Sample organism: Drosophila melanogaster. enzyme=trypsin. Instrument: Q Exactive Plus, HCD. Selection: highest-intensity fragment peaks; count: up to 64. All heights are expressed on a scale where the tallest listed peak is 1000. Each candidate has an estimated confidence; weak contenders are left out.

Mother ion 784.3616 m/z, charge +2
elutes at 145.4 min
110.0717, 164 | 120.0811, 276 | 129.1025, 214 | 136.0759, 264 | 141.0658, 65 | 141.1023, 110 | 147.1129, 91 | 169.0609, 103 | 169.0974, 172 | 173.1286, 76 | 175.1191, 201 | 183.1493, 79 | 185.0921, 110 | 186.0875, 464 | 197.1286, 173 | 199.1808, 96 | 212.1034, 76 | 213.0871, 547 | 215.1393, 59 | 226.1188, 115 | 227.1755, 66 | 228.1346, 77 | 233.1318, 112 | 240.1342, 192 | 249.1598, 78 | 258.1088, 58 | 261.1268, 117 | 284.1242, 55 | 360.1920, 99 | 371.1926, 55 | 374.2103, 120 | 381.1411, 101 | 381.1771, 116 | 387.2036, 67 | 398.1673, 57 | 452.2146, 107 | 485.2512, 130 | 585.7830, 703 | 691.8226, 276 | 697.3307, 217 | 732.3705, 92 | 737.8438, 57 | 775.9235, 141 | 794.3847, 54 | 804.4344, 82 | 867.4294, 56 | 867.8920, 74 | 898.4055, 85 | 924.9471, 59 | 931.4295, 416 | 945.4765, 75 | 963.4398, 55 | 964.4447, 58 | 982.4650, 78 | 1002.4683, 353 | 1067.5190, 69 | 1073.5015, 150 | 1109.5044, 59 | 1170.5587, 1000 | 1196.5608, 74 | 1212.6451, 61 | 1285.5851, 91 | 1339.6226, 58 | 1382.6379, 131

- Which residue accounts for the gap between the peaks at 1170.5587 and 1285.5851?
  The step is 115.0264; aspartate (D) has residue mass 115.0269 and matches it.

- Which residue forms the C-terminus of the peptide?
  Arginine, symbol R.

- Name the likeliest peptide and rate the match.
  ANPDPAAFSPDFYR [99%]

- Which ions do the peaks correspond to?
  120.0811 F immonium | 136.0759 Y immonium | 141.1023 PA-28 internal | 169.0609 b2-17 | 169.0974 PA internal | 175.1191 y1 | 185.0921 SP internal | 186.0875 b2 | 212.1034 NP internal | 213.0871 PD internal | 240.1342 PAA internal | 284.1242 DPA internal | 381.1411 b4-17 | 381.1771 PDPA internal | 387.2036 PAAF internal | 398.1673 b4 | 452.2146 PDPAA internal | 485.2512 y3 | 585.7830 y10^2 | 691.8226 y12^2 | 697.3307 y5 | 931.4295 y7 | 1002.4683 y8 | 1073.5015 y9 | 1170.5587 y10 | 1285.5851 y11 | 1382.6379 y12

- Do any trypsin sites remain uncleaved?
  There are none.

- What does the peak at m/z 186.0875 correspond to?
  That peak, m/z 186.0875, is b2: the first 2 residues (AN), charge 1+.

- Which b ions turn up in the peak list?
  b2 and b4.